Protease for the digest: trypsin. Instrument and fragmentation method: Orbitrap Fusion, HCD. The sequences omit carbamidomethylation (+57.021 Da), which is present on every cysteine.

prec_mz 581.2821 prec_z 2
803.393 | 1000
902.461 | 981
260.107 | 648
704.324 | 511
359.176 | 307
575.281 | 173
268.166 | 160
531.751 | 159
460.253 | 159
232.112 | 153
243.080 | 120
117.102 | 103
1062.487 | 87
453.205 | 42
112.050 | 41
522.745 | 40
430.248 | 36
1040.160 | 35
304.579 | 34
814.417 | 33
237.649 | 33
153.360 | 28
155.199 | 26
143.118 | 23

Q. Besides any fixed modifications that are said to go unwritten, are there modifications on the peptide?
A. Modifications to report: none.

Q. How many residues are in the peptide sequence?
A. 10 amino acid residues.

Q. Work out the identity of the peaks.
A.
  460.253 y4
  575.281 y5 +D
  704.324 y6 +E
  803.393 y7 +V
  902.461 y8 +V
  1062.487 y9 +C
  531.751 y9++
  260.107 b2 +VC
  359.176 b3 +V
  522.745 y9-H2O++
  232.112 a2

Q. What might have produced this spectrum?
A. VCVVEDTPSR
Conf.: 0.99